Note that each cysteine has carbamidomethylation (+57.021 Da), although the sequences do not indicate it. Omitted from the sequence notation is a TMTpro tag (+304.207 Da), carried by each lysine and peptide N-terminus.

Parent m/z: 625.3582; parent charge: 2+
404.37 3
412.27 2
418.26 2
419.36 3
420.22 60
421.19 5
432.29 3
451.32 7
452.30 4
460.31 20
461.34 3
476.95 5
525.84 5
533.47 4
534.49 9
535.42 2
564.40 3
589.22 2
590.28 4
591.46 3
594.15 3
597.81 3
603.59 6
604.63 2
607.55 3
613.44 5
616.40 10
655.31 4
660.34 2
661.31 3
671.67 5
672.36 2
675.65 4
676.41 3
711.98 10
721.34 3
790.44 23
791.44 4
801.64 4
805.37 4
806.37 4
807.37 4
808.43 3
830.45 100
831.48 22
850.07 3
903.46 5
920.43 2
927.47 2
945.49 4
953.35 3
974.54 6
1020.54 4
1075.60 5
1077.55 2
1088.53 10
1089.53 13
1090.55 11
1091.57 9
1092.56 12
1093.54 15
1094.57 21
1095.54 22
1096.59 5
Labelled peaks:
420.22 → b1
421.19 → b1 iso1
460.31 → y4
461.34 → y4 iso1
590.28 → b3
616.40 → parent-H2O^2
660.34 → y6
661.31 → b4
790.44 → b5
791.44 → b5 iso1
830.45 → y8
831.48 → y8 iso1
903.46 → b6
974.54 → b7
1075.60 → b8
Proposed sequence: N(+0.98)GIAELATR
Probability: 98%
Modifications: deamidation on N1; Mass error: +1.6 ppm; From protein: Rod cGMP-specific 3',5'-cyclic phosphodiesterase subunit alpha (PDE6A, P16499); Position in protein: 103-111; Protein's organism: Homo sapiens; Order not fixed by the main ion series: G2-I3

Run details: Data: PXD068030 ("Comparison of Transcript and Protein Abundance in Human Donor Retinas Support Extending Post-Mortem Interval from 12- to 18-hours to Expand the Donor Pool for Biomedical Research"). The sample material stems from Homo sapiens. Sample conditions: material: retina (macular punch inferior to fovea); mixed in multiplex: post-mortem interval 12 h and 18 h, 7 donors; fraction: high pH fraction 20% acetonitrile. The enzyme used for digestion was trypsin. Peptides were fragmented with CID and the spectra were recorded on Orbitrap Eclipse. Expect fragment mass errors of up to 0.5 m/z.